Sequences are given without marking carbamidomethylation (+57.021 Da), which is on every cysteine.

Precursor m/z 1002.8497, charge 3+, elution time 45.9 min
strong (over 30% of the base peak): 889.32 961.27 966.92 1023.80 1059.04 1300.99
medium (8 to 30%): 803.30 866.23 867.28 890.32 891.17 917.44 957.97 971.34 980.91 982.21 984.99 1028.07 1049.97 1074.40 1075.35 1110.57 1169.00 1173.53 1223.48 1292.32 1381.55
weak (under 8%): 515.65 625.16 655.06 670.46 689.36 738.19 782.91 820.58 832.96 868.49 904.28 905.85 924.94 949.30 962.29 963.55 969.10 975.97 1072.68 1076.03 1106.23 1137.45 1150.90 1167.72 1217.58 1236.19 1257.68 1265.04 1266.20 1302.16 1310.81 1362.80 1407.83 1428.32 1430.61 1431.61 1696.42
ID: EYIPAVEAGLRDAM[+15.9949]EN[+0.9840]GVLAGYPLVDVK (moderate)
Marked peaks: 961.27: y(9)+ | 1074.40: y(10)+ | 1173.53: y(11)+ | 904.28: y(17)++ | 982.21: y(18)++ | 1167.72: y(22)++ | 1300.99: y(25)++ | 889.32: b(16)++ | 917.44: b(17)++ | 966.92: b(18)++ | 1023.80: b(19)++ | 1059.04: b(20)++ | 1169.00: b(22)++ | 1381.55: b(26)++ | 957.97: b(18)-H2O++ | 1049.97: b(20)-H2O++ | 1265.04: b(24)-H2O++ | 1292.32: y(25)-H2O++ or y(25)-NH3++ | 962.29: y(9)+ M+1

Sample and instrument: Sample species: Trichococcus patagoniensis. Experimental condition: strain: DSM 18806T; material: cells; treatment: growth at 0 °C; extract: French press lysate, in-gel tryptic digest; fraction: gel slice b. Protease used: trypsin. Instrument: LTQ Orbitrap (fragmentation by CID). The fragment scans are low resolution (about ±0.5 m/z).